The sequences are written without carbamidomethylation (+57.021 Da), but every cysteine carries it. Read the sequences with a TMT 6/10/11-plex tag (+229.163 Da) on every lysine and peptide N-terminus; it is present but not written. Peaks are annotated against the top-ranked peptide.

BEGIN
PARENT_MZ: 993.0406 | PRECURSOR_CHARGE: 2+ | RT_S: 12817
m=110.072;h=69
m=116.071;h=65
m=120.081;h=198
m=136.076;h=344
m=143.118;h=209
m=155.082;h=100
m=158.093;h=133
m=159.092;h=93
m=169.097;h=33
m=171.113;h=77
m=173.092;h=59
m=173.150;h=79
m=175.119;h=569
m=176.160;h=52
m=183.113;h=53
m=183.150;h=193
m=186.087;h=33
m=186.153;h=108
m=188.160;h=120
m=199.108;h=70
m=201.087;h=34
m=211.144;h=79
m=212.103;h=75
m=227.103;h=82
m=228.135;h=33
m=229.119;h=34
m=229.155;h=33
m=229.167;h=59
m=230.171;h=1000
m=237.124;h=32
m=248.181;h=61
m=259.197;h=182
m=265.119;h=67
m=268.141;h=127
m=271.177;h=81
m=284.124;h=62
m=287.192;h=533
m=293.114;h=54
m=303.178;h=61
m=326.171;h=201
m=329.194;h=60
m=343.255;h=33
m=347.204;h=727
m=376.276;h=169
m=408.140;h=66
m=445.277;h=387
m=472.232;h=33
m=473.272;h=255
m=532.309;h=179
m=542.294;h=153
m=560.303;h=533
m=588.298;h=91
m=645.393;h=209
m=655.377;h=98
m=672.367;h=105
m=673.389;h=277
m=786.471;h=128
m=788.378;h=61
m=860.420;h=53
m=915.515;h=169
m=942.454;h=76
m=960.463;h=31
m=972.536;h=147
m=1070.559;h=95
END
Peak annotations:
y(1) +R 175.119
y(3) +AT 347.204
y(6) +PID 672.367
y(10) 1070.559
b(1) +G 287.192
b(2) +W 473.272
b(3) +S 560.303
b(4) +I 673.389
b(5) +L 786.471
b(6) +E 915.515
b(7) +G 972.536
y(1)-NH3 158.093
y(3)-H2O 329.194
b(3)-H2O 542.294
b(4)-H2O 655.377
a(1) 259.197
a(2) 445.277
a(3) 532.309
a(4) 645.393
int(GL-CO) 143.118
int(AT-H2O) 155.082
int(GL) 171.113
int(AT) 173.092
int(PI-CO) 183.150
int(PI) 211.144
int(NP) 212.103
int(LN) 228.135
int(ID) 229.119
int(PID) 326.171
Imm-W 159.092
cleaved tag 230.171
Leading candidate: GWSILEGLNNPIDATR (prob. 0.99)
PTMs: only the fixed ones | Elemental formula: C85[13C]4H142N23[15N]O27 | Precursor mass error: +4.3 ppm | Matched intensity: 73% | Measured neutral mass: 1984.067 Da | Stretches of unproven order: L8-N10, P11-D13, A14-T15

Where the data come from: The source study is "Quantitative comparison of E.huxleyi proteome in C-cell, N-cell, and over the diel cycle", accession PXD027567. The material is from Emiliania huxleyi. For digestion, trypsin was used. Fragment spectra were generated by HCD and measured on Q Exactive HF.